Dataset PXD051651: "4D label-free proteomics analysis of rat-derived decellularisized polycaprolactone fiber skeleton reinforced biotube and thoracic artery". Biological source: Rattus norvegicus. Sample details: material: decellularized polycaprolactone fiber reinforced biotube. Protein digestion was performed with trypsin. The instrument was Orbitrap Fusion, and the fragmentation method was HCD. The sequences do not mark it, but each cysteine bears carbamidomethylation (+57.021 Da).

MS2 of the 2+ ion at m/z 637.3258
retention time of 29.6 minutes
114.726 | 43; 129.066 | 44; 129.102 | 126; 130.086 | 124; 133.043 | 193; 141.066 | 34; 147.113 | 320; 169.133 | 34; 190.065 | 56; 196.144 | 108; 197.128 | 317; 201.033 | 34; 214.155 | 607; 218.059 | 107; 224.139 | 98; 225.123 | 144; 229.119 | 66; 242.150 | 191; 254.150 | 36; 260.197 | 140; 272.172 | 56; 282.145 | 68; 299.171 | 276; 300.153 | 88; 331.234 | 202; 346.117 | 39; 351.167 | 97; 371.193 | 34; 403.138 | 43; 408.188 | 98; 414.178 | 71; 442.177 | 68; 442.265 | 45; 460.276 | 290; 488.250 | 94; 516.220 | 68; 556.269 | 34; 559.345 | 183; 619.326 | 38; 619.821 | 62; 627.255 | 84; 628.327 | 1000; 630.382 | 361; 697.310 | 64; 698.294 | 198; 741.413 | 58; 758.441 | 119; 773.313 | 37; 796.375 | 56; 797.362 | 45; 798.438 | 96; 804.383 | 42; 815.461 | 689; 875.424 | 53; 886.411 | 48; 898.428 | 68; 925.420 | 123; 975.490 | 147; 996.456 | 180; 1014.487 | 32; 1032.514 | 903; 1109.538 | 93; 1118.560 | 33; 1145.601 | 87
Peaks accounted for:
- precursor-H2O++, 628.33
- y10, 1032.51
- y8, 815.46
- a2, 214.16
- y6, 630.38
- y1, 147.11
- y4, 460.28
- b3, 299.17
- y3, 331.23
- b7-NH3, 698.29
- immonium C(cam), 133.04
- b2, 242.15
- y5, 559.35
- b10-H2O, 996.46
- y9, 975.49
- b2-NH3, 225.12
- y2, 260.20
- y1-H2O, 129.10
- y1-NH3, 130.09
- b9-H2O, 925.42
- y7, 758.44
- GC internal, 218.06
- b2-H2O, 224.14
- y8-NH3, 798.44
- y9++, 488.25
- b11-H2O, 1109.54
- AVE internal, 300.15
- y11, 1145.60
- b6-NH3, 627.26
- b5, 516.22
- b4-NH3, 442.18
- b3-NH3, 282.15
- VE internal, 229.12
- b7-H2O, 697.31
- y7-NH3, 741.41
- GC-CO internal, 190.07
- b8-H2O, 796.38
- y4-H2O, 442.27
- b8-NH3, 797.36
- GCGQ internal, 403.14
- CGQ internal, 346.12
- AVEA internal, 371.19
Suggested sequence: QLGCGQAVEALK (fairly high)
PTMs: only the fixed ones
Molecular formula: C53H92N16O18S
Error: -9.9 ppm
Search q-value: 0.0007
From protein: Scavenger receptor cysteine-rich type 1 protein M130 (Cd163, A0A0G2JVY2)
Protein's organism: Rattus norvegicus
Observed mass: 1272.637 Da